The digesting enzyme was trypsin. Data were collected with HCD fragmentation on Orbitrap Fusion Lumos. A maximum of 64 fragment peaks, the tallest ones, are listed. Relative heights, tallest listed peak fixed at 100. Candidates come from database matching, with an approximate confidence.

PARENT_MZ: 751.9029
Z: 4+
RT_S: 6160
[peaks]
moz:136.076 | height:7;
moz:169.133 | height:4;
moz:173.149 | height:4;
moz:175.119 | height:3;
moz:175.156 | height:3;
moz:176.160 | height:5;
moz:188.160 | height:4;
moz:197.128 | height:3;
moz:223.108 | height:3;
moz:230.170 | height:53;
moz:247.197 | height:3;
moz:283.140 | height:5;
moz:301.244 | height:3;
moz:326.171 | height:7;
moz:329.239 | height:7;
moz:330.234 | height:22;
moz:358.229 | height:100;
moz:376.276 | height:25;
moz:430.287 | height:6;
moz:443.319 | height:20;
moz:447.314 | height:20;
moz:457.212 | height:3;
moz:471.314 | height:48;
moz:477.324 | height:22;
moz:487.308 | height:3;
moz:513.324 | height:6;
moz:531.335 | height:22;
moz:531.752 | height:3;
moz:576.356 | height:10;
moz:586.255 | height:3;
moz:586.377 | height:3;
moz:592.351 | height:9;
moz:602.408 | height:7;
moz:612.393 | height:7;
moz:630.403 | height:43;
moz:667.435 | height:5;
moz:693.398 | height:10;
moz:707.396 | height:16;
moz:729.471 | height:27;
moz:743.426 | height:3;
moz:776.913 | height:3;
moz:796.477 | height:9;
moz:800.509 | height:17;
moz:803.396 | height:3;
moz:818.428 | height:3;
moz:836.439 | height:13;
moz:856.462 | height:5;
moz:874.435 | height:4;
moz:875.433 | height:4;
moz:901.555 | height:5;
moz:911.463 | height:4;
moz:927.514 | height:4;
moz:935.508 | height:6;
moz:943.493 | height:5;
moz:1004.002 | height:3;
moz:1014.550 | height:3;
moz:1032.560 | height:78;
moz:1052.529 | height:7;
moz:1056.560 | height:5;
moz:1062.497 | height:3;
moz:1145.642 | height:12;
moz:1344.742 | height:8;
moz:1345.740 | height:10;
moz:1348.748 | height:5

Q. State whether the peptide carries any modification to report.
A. Yes, the following: a TMT 6/10/11-plex tag on the N-terminus and a TMT 6/10/11-plex tag on K24.

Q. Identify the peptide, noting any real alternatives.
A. [TMT6plex]-VTTVVATPGQGPDRPQEVSYTDTK[TMT6plex]
ID confidence: 0.99

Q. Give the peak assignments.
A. 230.170 -> intact tag, 630.403 -> b4, 729.471 -> b5, 376.276 -> y1, 531.335 -> b3, 477.324 -> y2, 800.509 -> b6, 693.398 -> y4, 592.351 -> y3, 136.076 -> Imm-Y, 329.239 -> b1, 612.393 -> b4-H2O, 1052.529 -> y17²⁺, 602.408 -> a4, 513.324 -> b3-H2O, 430.287 -> b2, 943.493 -> y6, 901.555 -> b7, 856.462 -> y5, 283.140 -> int PGQ, 911.463 -> y14²⁺, 874.435 -> y13-NH3²⁺, 301.244 -> a1, 1004.002 -> y16²⁺, 776.913 -> y11²⁺
Likely co-fragmented peptide: [TMT6plex]-QIPVEMEAK[TMT6plex] (2+), giving 447.314 -> y2, 471.314 -> b2, 576.356 -> y3, 667.435 -> b4, 707.396 -> y4, 796.477 -> b5, 836.439 -> y5, 927.514 -> b6, 935.508 -> y6, 1032.560 -> y7, 1056.560 -> b7, 1145.642 -> y8